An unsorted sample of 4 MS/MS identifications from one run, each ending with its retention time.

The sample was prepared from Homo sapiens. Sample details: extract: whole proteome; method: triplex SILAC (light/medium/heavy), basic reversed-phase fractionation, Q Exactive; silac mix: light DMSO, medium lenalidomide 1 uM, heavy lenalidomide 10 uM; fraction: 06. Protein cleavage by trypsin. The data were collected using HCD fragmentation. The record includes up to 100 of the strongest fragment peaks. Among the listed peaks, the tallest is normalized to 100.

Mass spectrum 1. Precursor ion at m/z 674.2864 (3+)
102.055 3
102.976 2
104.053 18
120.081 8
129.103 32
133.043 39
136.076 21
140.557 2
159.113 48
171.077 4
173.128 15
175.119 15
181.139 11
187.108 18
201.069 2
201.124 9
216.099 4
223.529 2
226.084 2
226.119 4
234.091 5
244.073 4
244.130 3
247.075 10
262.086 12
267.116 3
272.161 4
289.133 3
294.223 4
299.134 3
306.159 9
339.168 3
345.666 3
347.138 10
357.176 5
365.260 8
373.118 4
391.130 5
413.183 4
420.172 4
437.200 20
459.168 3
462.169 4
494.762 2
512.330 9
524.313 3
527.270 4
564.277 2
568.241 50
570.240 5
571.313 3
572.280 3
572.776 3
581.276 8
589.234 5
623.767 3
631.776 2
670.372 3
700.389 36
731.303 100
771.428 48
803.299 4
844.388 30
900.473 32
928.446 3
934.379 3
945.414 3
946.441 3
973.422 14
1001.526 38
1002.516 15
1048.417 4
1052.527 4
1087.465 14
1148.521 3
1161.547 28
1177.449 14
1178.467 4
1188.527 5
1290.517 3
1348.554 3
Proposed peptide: MDKPSNC(cam)TNELYMMMR
Match confidence: 0.99
Competing matches: none
Matched peaks:
ion	m/z
immonium E	102.055
immonium M	104.053
immonium C(cam)	133.043
immonium Y	136.076
y1	175.119
b2	247.075
y2-17	289.133
int PSN	299.134
y2	306.159
int NEL-18	339.168
int NEL	357.176
y3-17	420.172
y3	437.200
int PSNC(cam)	459.168
y4	568.241
b10^2	589.234
y5	731.303
y6	844.388
b8	934.379
y7	973.422
b9	1048.417
y8	1087.465
y9	1188.527
y10	1348.554
Retention time: 58.7 min

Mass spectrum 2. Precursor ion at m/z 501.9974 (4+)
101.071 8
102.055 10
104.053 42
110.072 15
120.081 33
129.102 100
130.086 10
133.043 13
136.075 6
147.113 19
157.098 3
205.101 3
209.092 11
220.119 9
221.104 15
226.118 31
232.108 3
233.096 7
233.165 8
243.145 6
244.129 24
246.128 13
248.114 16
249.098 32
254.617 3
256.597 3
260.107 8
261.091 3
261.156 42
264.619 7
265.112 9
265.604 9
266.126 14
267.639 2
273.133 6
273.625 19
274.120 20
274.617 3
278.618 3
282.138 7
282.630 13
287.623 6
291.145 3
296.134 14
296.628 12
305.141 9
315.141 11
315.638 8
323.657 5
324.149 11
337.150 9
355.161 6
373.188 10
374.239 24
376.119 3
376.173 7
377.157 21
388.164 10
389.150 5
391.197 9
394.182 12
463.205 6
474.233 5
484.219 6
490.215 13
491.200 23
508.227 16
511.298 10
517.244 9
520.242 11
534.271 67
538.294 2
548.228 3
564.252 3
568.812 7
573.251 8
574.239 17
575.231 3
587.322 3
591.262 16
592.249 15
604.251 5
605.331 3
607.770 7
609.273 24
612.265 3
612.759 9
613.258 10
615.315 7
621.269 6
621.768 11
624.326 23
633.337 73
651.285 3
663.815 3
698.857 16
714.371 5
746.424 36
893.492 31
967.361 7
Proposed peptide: QHQNTMEDKFIVC(cam)LNK
Match confidence: 0.99
Competing matches: none
Matched peaks:
ion	m/z
a1	101.071
immonium E	102.055
immonium M	104.053
immonium H	110.072
immonium F	120.081
y1-18	129.102
y1-17	130.086
immonium C(cam)	133.043
y1	147.113
int TM-28	205.101
int TM	233.096
y2-18	243.145
y2-17	244.129
int C(cam)L-28	246.128
b2-18	248.114
b2-17	249.098
b4^2	254.617
int VC(cam)	260.107
int ME	261.091
y2	261.156
b2	266.126
y4^2	267.639
int C(cam)L	274.120
b5-18^2	296.134
b5-17^2	296.628
b5^2	305.141
int IVC(cam)	373.188
y3	374.239
int MED	376.119
b3-18	376.173
b3-17	377.157
int C(cam)LN	388.164
int DKF	391.197
b3	394.182
b4-18	490.215
b4-17	491.200
b4	508.227
y8^2	511.298
y4-17	517.244
int EDKF	520.242
y4	534.271
b9-17^2	548.228
y9^2	568.812
b5-18	591.262
b5-17	592.249
b5	609.273
b10-18^2	621.269
b10-17^2	621.768
y10-18^2	624.326
y5	633.337
y11^2	698.857
y6	746.424
y7	893.492
b8-17	967.361
Retention time: 48.5 min

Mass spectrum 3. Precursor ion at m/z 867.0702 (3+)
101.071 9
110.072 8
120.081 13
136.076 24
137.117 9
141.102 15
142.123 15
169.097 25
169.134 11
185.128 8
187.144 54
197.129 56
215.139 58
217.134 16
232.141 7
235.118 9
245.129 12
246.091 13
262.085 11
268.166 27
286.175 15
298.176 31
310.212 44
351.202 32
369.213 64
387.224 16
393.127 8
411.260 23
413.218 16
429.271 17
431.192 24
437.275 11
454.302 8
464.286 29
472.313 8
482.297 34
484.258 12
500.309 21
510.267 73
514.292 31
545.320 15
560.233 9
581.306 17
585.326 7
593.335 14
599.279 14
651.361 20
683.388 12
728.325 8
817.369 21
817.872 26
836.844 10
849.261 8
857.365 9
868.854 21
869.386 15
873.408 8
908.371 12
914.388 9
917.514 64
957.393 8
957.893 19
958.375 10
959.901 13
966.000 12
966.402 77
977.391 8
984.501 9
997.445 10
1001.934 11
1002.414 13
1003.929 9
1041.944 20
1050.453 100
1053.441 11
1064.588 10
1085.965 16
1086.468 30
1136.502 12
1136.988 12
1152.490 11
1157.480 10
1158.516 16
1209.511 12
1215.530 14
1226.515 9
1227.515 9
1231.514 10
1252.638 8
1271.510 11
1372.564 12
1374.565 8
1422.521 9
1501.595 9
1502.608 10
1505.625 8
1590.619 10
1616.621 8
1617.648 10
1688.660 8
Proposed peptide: LTLTAPAPFADETNC(cam)QC(cam)QAPHEK
Match confidence: 0.99
Competing matches: none
Matched peaks:
ion	m/z
immonium Q	101.071
immonium H	110.072
immonium F	120.081
int AP-28	141.102
int AP	169.097
a2	187.144
b2-18	197.129
b2	215.139
int PF-28	217.134
int PH	235.118
int PF	245.129
int LTA-18	268.166
int LTA	286.175
b3-18	310.212
int TLTA	387.224
b4-18	411.260
y3	413.218
b4	429.271
int PFAD	431.192
a5	472.313
b5-18	482.297
int PAPFA	484.258
b5	500.309
y4	510.267
int PFADE	560.233
y5	581.306
int PAPFAD	599.279
y7	869.386
y16-18^2	957.393
y16-17^2	957.893
y16^2	966.402
y8	997.445
y17^2	1001.934
y18-17^2	1041.944
y18^2	1050.453
y19^2	1085.965
y19^2 13C	1086.468
y20^2	1136.502
y9	1157.480
y10	1271.510
y11	1372.564
y12	1501.595
y12 13C	1502.608
y13	1616.621
Retention time: 59.2 min

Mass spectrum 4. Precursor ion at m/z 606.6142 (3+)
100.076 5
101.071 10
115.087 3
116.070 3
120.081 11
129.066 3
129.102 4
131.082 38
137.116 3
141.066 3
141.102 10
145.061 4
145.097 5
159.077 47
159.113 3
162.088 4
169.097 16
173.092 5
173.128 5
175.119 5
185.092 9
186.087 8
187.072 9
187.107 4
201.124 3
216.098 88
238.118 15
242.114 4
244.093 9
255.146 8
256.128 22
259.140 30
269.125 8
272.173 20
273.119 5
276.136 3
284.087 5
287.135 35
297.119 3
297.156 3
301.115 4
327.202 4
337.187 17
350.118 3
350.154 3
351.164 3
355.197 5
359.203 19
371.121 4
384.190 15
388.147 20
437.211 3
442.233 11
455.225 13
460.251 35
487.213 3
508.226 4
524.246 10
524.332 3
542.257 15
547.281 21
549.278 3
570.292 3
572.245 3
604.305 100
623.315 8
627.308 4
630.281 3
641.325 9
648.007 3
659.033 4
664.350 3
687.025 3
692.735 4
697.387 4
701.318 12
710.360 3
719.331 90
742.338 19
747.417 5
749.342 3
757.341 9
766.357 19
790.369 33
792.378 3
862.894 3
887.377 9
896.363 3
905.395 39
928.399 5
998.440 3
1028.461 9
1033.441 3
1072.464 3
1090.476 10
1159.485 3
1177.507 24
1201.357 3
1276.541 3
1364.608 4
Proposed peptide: SAGAPASVSGQDADGSTSPR
Match confidence: 0.99
Competing matches: none
Matched peaks:
ion	m/z
immonium Q	101.071
int AG	129.066
a2	131.082
b2-18	141.066
int AP-28	141.102
int SG	145.061
b2	159.077
int SV-28	159.113
int AP	169.097
y1	175.119
int SP	185.092
int GQ	186.087
int DA	187.072
int SV	187.107
b3	216.098
int PAS-18	238.118
int QD	244.093
y2-17	255.146
int PAS	256.128
a4	259.140
b4-18	269.125
y2	272.173
int SGQ	273.119
b4	287.135
int AGAP	297.156
int GQD	301.115
y7-18^2	351.164
int PASV	355.197
y3	359.203
b5	384.190
int SGQD	388.147
b6-18	437.211
int PASVS	442.233
b6	455.225
y4	460.251
y10-18^2	508.226
b7-18	524.246
b7	542.257
y5	547.281
y6	604.305
b8-18	623.315
y13-17^2	630.281
b8	641.325
y7-18	701.318
y7	719.331
y16-18^2	757.341
y16^2	766.357
y8	790.369
y9-18	887.377
y9	905.395
b12	1028.461
y11-18	1072.464
y11	1090.476
y12	1177.507
Retention time: 23.9 min